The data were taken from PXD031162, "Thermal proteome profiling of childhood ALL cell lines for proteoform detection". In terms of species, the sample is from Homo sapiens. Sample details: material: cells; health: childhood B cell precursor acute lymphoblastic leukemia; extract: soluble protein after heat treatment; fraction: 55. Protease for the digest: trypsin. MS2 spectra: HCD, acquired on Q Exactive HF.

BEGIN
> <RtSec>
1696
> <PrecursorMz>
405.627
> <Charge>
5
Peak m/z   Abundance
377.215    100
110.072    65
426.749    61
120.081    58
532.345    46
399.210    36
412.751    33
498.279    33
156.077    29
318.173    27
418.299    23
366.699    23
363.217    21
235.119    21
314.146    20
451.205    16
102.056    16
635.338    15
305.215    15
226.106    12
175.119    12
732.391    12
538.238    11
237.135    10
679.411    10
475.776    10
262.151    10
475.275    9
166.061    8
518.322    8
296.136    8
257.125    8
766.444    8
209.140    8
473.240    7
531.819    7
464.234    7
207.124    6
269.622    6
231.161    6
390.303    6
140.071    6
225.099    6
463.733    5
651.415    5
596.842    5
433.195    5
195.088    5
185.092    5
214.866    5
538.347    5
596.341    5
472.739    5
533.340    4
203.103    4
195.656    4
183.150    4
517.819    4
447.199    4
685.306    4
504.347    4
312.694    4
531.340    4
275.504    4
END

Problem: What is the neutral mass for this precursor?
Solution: It comes to 2023.099 Da, via (m/z − 1.00728) × 5.

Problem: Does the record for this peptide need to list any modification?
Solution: Yes: a TMTpro tag on the N-terminus.

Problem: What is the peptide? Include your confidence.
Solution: [TMTpro]-RYEVPLETPHVHSR (99%)

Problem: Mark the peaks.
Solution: b3++ at 377.22; imm(H) at 110.07; b4++ at 426.75; y3 at 399.21; y4 at 498.28; y5++ at 318.17; y6++ at 366.70; int. PH at 235.12; imm(E) at 102.06; y5 at 635.34; intact tag at 305.22; y1 at 175.12; y6 at 732.39; int. HV at 237.14; b5++ isotope at 475.78; y2 at 262.15; b5++ at 475.28; int. HV-CO at 209.14; b6++ at 531.82; int. PH-CO at 207.12; b1++ at 231.16; int. HS at 225.10; b7++ isotope at 596.84; b7++ at 596.34; y8-H2O++ at 472.74; b2++ at 312.69